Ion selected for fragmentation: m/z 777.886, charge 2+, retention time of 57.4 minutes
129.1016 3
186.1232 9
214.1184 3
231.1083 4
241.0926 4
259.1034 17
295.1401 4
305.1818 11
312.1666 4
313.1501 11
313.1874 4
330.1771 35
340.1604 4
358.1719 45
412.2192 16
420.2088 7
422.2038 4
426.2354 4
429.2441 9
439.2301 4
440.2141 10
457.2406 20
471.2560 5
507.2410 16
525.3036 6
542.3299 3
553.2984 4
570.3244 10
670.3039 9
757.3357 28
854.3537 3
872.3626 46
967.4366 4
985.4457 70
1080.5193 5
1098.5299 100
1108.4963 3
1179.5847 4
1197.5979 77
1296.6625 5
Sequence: GSNVVILDSYSDSAK [99%]
Chemical formula: C66H107N17O26 | Calculated monoisotopic mass: 1553.7573 Da | Matched intensity: 91% | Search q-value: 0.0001 | Protein match: Rhodanese domain-containing protein (KIW84_041506, A0A9D5ARN7) | Location: 301-315 | Organism: Pisum sativum | Neutral mass: 1553.757 Da
Fragment ions: y1-H2O at 129.1016 | NV-CO internal at 186.1232 | NV internal at 214.1184 | a3 at 231.1083 | b3-H2O at 241.0926 | b3 at 259.1034 | y3 at 305.1818 | NVV internal at 313.1874 | a4 at 330.1771 | b4-H2O at 340.1604 | b4 at 358.1719 | y4 at 420.2088 | a5 at 429.2441 | b5-H2O at 439.2301 | b5-NH3 at 440.2141 | b5 at 457.2406 | y5 at 507.2410 | a6 at 542.3299 | b6-NH3 at 553.2984 | b6 at 570.3244 | y6 at 670.3039 | y7 at 757.3357 | y8-H2O at 854.3537 | y8 at 872.3626 | y9-H2O at 967.4366 | y9 at 985.4457 | y10-H2O at 1080.5193 | y10 at 1098.5299 | y11-H2O at 1179.5847 | y11 at 1197.5979 | y12 at 1296.6625

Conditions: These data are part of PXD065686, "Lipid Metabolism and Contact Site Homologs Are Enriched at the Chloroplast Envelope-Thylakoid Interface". Species sampled: Lathyrus oleraceus. Recorded for this sample: material: chloroplast membrane fraction; extract: sucrose gradient membrane fraction, in-gel tryptic digest. The peptides result from digestion with trypsin. Acquisition was done on Orbitrap Eclipse.